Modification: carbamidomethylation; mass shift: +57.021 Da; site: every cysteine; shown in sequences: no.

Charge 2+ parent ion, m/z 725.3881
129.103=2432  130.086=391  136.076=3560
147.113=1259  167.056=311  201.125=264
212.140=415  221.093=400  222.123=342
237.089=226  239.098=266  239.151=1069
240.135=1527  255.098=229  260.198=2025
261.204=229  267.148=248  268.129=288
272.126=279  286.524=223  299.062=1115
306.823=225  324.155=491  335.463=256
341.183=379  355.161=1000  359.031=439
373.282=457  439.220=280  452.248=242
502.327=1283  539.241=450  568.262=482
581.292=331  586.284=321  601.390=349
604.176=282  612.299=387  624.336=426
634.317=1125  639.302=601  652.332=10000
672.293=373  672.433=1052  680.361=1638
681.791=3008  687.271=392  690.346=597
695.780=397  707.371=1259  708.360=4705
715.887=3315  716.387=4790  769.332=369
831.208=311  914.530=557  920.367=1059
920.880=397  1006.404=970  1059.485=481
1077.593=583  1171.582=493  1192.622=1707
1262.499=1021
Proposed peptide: QKDYNQAVEILK isolated at M+1
How sure: possible
Competing matches: Q(+0.98)KDYNQAVEILK (possible)
The extra dalton could be deamidation or an isotope peak.
Protein: Intraflagellar transport protein 88 homolog (IFT88, Q13099)
Residues: 428-439
Neutral mass: 1448.762 Da (M+1 peak)
Interpreted peaks under the best match: 129.103 y1-H2O, 130.086 y1-NH3, 136.076 immonium Y, 147.113 y1, 239.151 b2-H2O, 240.135 b2-NH3, 260.198 y2, 355.161 b3-NH3, 373.282 y3, 502.327 y4, 586.284 b10-H2O^2, 601.390 y5, 672.433 y6, 715.887 p-H2O^2, 716.387 p-NH3^2, 914.530 y8, 1059.485 b9-NH3, 1077.593 y9, 1171.582 b10-H2O, 1192.622 y10

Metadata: Sample: Homo sapiens. The digesting enzyme was trypsin. Fragmentation was carried out by HCD.